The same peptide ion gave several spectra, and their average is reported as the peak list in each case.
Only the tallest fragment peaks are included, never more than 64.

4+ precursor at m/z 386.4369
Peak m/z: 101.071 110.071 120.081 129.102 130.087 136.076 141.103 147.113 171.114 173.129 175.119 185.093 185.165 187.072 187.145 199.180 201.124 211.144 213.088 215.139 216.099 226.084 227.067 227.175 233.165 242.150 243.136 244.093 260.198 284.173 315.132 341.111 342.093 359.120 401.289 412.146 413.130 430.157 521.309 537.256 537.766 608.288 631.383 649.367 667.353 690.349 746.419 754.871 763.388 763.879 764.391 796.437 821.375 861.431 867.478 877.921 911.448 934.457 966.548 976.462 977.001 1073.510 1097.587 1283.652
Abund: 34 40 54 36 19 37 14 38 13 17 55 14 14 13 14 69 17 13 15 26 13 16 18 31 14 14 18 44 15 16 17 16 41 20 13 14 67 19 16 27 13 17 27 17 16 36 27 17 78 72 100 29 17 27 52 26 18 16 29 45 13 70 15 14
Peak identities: 147.113 y1 +K, 260.198 y2 +I, 521.309 y4 +NF, 649.367 y5 +Q, 796.437 y6 +F, 867.478 y7 +A, 966.548 y8 +V, 244.093 b2 +QD, 359.120 b3 +D, 430.157 b4 +A, 129.102 y1-H2O, 130.087 y1-NH3, 226.084 b2-H2O, 227.067 b2-NH3, 341.111 b3-H2O, 342.093 b3-NH3, 412.146 b4-H2O, 413.130 b4-NH3, 101.071 a1, 216.099 a2, 120.081 immonium F
Top candidate: QDDAM[Oxidation]VAFQNFIK
Chance of being right: 0.99
Formula: C68H103N17O22S
Monoisotopic mass: 1541.7184 Da
Protein: Cell division coordinator CpoB (cpoB, P45955)
Position in protein: 159-171

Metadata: The specimen is from Escherichia coli. Fragmentation: HCD.